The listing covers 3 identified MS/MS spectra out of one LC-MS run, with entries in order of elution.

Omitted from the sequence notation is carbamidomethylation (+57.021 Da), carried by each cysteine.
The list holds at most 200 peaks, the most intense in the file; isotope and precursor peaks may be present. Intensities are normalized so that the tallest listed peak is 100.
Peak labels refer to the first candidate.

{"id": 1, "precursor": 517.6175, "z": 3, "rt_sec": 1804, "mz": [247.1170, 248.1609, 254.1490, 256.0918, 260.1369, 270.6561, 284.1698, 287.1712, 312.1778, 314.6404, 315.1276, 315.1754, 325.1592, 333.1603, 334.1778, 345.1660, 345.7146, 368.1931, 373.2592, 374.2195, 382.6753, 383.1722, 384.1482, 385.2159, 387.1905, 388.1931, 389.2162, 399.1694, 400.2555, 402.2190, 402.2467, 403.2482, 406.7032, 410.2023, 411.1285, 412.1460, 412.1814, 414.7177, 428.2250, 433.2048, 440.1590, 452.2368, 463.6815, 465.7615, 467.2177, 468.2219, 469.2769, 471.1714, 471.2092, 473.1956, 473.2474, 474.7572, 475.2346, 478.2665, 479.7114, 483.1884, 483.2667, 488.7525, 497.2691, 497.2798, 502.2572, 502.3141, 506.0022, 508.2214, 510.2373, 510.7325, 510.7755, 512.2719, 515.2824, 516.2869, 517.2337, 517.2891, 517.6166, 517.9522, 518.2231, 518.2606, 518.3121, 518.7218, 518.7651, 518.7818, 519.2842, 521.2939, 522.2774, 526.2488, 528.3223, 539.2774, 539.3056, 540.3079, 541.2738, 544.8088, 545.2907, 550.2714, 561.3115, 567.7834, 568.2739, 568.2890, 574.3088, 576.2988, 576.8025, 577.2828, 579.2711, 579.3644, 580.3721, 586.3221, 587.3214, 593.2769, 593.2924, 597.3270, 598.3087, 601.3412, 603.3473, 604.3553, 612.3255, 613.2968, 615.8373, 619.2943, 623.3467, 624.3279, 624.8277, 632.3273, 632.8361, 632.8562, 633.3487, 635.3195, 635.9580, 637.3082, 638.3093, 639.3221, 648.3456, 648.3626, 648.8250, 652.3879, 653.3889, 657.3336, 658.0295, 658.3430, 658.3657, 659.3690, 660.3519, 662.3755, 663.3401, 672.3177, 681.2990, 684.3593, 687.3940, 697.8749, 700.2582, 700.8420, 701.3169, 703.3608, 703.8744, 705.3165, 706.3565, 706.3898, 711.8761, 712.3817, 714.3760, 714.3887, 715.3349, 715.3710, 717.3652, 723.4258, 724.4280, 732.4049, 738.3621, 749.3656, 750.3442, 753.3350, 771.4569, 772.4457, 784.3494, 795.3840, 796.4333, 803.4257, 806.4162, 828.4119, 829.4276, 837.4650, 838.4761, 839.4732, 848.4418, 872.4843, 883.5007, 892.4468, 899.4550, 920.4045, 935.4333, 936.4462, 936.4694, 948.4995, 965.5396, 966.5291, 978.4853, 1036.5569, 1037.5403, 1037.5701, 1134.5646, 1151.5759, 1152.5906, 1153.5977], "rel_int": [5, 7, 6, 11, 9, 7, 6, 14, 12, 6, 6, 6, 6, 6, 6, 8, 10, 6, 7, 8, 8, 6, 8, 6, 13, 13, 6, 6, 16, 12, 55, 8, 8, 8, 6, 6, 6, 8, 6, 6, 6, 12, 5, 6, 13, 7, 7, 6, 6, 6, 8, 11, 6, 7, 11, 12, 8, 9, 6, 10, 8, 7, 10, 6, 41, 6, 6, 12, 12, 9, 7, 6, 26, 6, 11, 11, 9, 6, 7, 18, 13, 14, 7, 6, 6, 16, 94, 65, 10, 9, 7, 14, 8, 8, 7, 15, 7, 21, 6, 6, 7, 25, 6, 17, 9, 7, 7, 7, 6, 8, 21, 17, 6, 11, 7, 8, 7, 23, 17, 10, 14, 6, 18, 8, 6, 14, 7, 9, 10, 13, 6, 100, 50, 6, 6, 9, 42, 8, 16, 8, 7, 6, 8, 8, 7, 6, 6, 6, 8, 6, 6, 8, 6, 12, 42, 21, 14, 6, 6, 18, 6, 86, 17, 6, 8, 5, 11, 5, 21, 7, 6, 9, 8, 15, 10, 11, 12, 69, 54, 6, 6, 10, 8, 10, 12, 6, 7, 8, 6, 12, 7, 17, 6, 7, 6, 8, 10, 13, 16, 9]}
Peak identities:
ion	m/z
y3 +NLR	402.2467
y4 +H	539.3056
y5 +L	652.3879
y6 +A	723.4258
y7 +N	837.4650
y8 +Q	965.5396
y8^2	483.2667
y9 +A	1036.5569
y10 +D	1151.5759
y10^2	576.2988
y11^2 +L	632.8361
y13^2 +SA	711.8761
b3 +KSA	287.1712
b4 +L	400.2555
b5 +D	515.2824
b6 +A	586.3221
b7 +Q	714.3760
b8 +N	828.4119
b8^2	414.7177
b9 +A	899.4550
b12^2 +LHN	632.3273
y3-NH3	385.2159
y4-H2O	521.2939
y4-NH3	522.2774
y6-NH3	706.3898
y8-NH3	948.4995
y8-NH3^2	474.7572
y10-NH3	1134.5646
y10-NH3^2	567.7834
y11-NH3^2	624.3279
y13-NH3^2	703.3608
b5-H2O	497.2798
parent^3	517.6166
DAQ internal	315.1276
SALD internal	387.1905
y3 isotope	403.2482
parent^3 isotope	517.9522
y4 isotope	540.3079
y10^2 isotope	576.8025
b6 isotope	587.3214
y11-NH3^2 isotope	624.8277
y5 isotope	653.3889
y13^2 isotope	712.3817
y6 isotope	724.4280
What it could be:
1. KSALDAQNALHNLR - almost certain
Molecular formula: C65H111N23O21; Precursor error: -1.2 ppm; Explained intensity: 41%

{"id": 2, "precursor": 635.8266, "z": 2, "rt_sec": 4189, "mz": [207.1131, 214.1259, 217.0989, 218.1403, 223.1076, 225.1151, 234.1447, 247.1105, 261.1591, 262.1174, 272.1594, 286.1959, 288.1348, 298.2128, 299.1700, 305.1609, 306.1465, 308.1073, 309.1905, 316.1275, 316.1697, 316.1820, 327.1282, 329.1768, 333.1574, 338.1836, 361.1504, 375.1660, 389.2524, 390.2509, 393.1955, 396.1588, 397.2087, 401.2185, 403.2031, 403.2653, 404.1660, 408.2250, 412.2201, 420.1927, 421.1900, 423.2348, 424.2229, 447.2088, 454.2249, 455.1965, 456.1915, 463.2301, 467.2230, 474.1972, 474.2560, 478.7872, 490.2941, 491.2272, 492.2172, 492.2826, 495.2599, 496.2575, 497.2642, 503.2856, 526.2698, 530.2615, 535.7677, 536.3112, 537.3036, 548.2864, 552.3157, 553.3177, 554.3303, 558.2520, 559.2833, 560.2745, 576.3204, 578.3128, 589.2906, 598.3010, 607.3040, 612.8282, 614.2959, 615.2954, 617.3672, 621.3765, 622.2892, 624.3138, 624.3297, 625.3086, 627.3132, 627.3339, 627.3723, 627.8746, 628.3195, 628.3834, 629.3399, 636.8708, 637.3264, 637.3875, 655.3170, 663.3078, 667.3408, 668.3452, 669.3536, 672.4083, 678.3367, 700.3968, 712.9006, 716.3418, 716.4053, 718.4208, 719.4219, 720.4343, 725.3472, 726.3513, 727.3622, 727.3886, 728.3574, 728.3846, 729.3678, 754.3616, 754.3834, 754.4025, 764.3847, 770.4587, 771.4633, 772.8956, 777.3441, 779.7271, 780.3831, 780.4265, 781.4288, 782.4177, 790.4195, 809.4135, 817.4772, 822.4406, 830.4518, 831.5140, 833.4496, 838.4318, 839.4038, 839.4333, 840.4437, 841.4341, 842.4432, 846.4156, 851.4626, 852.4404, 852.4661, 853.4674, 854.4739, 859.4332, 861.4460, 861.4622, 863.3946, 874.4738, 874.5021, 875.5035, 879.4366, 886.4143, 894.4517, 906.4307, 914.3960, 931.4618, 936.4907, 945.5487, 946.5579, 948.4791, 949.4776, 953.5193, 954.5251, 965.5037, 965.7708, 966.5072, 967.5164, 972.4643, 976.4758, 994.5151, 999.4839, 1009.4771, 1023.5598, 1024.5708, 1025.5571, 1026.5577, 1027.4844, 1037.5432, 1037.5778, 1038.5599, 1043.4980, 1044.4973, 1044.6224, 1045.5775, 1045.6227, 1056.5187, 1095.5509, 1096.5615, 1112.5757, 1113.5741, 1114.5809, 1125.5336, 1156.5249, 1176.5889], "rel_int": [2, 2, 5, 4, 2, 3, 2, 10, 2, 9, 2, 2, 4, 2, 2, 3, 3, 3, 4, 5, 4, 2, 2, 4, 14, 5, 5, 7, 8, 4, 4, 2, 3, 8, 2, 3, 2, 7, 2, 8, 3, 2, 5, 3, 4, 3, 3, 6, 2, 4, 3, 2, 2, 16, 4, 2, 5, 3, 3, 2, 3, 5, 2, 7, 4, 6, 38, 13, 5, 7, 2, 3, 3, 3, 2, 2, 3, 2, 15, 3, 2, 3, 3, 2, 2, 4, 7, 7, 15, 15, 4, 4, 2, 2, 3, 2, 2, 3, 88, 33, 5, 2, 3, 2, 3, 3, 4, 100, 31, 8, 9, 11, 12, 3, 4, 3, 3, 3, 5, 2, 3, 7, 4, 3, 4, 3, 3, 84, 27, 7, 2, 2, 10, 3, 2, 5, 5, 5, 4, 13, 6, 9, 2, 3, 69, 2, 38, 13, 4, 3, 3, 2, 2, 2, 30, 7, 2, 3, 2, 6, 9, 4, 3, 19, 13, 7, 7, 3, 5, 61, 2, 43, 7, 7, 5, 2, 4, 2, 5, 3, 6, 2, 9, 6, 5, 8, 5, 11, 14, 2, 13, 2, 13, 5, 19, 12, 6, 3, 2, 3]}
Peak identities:
ion	m/z
y3 +LTR	389.2524
y4 +Y	552.3157
y5 +D	667.3408
y6 +L	780.4265
y7 +A	851.4626
y8 +N	965.5037
y9 +F	1112.5757
b3 +SAF	306.1465
b4 +N	420.1927
b5 +A	491.2272
y7-H2O	833.4496
y8-NH3	948.4791
y8-H2O^2	474.2560
y9-NH3	1095.5509
y9-NH3^2	548.2864
b3-H2O	288.1348
b5-NH3	474.1972
a5	463.2301
parent-NH3^2	627.3132
FN internal	262.1174
NAL internal	299.1700
AFN internal	333.1574
y4 isotope	553.3177
y5 isotope	668.3452
y5 2nd isotope	669.3536
y6 isotope	781.4288
y7 isotope	852.4661
y7 2nd isotope	853.4674
y7 3rd isotope	854.4739
y8-NH3 isotope	949.4776
y8 isotope	966.5072
y8 2nd isotope	967.5164
y9-NH3 isotope	1096.5615
y9 isotope	1113.5741
y9 2nd isotope	1114.5809
What it could be:
1. SAFNALDYLTR - almost certain
Molecular formula: C57H87N15O18; Precursor error: +2.6 ppm; Explained intensity: 44%
Further peaks fit a co-eluting peptide: ILANMIFEYR [z=2] - b3 298.2128, y2 338.1836, y3 467.2230, y4 614.2959, y7 972.4643, y8 1043.4980

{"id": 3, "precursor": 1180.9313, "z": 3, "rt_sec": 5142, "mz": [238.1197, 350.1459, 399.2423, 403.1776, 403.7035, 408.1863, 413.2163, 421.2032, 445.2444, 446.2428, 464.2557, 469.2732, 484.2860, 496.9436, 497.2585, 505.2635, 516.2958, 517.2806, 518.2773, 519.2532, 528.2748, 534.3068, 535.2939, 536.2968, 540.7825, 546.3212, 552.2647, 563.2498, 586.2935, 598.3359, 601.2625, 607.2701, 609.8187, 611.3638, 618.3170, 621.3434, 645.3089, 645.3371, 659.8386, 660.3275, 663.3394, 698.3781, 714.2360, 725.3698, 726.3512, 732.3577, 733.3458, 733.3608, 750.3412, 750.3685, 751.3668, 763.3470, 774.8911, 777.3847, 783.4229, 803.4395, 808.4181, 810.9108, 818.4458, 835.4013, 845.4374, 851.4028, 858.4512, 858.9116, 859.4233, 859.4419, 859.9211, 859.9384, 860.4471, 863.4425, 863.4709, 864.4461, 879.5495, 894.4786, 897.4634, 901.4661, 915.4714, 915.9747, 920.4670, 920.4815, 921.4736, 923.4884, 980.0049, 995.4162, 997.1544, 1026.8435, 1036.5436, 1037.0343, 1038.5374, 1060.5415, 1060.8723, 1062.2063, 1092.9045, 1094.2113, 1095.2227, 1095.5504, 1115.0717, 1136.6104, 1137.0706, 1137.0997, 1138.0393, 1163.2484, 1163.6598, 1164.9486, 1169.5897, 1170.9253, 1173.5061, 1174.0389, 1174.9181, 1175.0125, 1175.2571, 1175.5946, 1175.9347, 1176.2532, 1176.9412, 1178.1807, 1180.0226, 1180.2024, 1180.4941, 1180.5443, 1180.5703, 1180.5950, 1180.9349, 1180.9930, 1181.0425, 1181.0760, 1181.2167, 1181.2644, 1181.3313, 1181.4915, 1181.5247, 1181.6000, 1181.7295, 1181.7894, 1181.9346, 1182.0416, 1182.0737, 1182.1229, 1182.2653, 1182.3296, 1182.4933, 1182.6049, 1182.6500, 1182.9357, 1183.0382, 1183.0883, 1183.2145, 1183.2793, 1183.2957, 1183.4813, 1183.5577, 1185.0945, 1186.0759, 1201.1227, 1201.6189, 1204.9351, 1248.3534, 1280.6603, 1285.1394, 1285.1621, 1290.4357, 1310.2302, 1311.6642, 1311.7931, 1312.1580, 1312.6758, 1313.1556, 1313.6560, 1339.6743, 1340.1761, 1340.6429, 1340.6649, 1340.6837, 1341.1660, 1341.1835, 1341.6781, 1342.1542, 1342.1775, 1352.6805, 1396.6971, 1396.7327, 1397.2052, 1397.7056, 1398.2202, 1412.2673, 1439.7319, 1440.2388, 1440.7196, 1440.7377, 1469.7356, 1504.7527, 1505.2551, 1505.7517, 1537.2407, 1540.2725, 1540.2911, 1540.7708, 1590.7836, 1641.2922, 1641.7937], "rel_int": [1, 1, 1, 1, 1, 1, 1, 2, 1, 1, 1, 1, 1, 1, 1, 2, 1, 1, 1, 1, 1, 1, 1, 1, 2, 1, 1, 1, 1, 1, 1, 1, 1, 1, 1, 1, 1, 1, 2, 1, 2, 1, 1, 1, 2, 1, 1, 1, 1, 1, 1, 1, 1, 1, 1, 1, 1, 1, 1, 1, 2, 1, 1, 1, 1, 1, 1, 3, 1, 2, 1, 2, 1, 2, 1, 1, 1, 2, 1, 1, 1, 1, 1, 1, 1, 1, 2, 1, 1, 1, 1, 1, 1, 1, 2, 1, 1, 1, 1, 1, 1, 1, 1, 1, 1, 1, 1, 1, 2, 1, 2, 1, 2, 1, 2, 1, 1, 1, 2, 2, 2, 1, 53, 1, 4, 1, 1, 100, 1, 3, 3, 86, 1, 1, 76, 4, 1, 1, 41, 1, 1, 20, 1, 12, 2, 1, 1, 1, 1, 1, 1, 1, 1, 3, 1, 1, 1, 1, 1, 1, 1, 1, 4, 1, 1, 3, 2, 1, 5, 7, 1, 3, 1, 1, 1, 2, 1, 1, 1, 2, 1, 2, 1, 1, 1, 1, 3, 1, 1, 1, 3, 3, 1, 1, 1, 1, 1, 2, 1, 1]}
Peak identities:
ion	m/z
y8^2	505.2635
y9^2 +A	540.7825
y11^2 +TH	659.8386
y13^2 +VM	774.8911
y16^2 +LPA	915.4714
y17^2 +E	980.0049
y18^2 +I	1036.5436
y20^2 +SL	1136.6104
y21^2 +E	1201.1227
y24^2 +GGY	1339.6743
y26^2 +SL	1439.7319
y29^3 +TAE	1060.5415
y30^3 +T	1094.2113
b6	663.3394
b7 +S	750.3685
b9 +LG	920.4815
y6-NH3^2	403.7035
b4-H2O	445.2444
b7-H2O	732.3577
b8-H2O	845.4374
parent^3	1180.9349
b7 isotope	751.3668
y29^3 isotope	1060.8723
y21^2 isotope	1201.6189
y24^2 isotope	1340.1761
y24^2 2nd isotope	1340.6837
y24^2 3rd isotope	1341.1835
y26^2 isotope	1440.2388
y26^2 2nd isotope	1440.7377
What it could be:
1. LFTTAESLGGYESLIELPAVMTHASVPEEHRR - highly likely
Molecular formula: C156H246N42O50S; Precursor error: +0.1 ppm; Explained intensity: 16%

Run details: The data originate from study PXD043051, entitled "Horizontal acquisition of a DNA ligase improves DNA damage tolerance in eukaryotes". The sample was sourced from Adineta vaga. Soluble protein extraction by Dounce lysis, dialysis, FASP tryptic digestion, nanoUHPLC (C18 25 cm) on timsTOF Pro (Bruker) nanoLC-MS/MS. Sample conditions: material: whole animal soluble protein extract. The protease used was trypsin. Acquisition was done on timsTOF Pro.